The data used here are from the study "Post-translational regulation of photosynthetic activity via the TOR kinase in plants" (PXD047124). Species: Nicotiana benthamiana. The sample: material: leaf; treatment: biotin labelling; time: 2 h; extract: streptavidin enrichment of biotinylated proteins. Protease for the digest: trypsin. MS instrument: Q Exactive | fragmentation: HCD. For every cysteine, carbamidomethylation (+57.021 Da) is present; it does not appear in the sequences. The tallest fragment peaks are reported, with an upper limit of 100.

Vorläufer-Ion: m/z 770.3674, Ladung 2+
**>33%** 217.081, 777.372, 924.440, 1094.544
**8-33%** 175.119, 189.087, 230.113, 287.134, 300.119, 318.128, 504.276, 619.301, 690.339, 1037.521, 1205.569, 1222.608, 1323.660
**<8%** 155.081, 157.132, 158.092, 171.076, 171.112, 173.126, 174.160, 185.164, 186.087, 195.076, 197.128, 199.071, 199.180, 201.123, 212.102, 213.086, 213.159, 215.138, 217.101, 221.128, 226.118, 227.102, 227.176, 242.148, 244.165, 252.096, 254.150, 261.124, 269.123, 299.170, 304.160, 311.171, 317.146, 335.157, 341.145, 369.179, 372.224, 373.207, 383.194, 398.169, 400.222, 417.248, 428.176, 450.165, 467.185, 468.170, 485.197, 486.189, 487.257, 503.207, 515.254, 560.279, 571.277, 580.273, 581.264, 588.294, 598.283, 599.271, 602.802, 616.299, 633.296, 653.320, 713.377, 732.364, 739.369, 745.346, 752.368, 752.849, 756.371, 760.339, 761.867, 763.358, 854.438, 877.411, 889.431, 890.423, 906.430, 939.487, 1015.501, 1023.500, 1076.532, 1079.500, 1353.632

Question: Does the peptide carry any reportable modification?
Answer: Negative.

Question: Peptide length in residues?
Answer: Peptide length = 14 residues.

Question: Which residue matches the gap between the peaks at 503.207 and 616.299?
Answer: Here the gap is 113.092, a match for leucine or isoleucine (L/I) with its residue mass of 113.084.

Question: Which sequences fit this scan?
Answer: SETQGLFSADSIER
ID confidence: 99%

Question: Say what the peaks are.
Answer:
| m/z | ion |
|---|---|
| 158.092 | y1-NH3 |
| 171.112 | internal GL |
| 173.126 | internal SI-CO |
| 175.119 | y1 |
| 186.087 | internal QG |
| 189.087 | a2 |
| 199.071 | b2-H2O |
| 201.123 | internal SI |
| 212.102 | internal TQ-H2O |
| 217.081 | b2 |
| 230.113 | internal TQ |
| 287.134 | y2-NH3 |
| 299.170 | internal QGL |
| 300.119 | b3-H2O |
| 304.160 | y2 |
| 318.128 | b3 |
| 400.222 | y3-NH3 |
| 417.248 | y3 |
| 428.176 | b4-H2O |
| 485.197 | b5-H2O |
| 487.257 | y4-NH3 |
| 503.207 | b5 |
| 504.276 | y4 |
| 588.294 | a6 |
| 598.283 | b6-H2O |
| 599.271 | b6-NH3 |
| 602.802 | y11-H2O 2+ |
| 616.299 | b6 |
| 619.301 | y5 |
| 653.320 | y12-H2O 2+ |
| 690.339 | y6 |
| 745.346 | b7-H2O |
| 760.339 | y7-NH3 |
| 763.358 | b7 |
| 777.372 | y7 |
| 906.430 | y8-H2O |
| 924.440 | y8 |
| 1037.521 | y9 |
| 1076.532 | y10-H2O |
| 1094.544 | y10 |
| 1205.569 | y11-NH3 |
| 1222.608 | y11 |
| 1323.660 | y12 |

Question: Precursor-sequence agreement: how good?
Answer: theoretical_mz=770.3679; error=-0.7 ppm.

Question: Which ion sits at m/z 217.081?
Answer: The ion b2 accounts for m/z 217.081: the first 2 residues (SE), charge 1+.

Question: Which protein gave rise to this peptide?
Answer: alanine transaminase (LOC104244390, A0A1U7YH02, Nicotiana sylvestris), residues 148 to 161 (other genes whose proteins hold it: 2).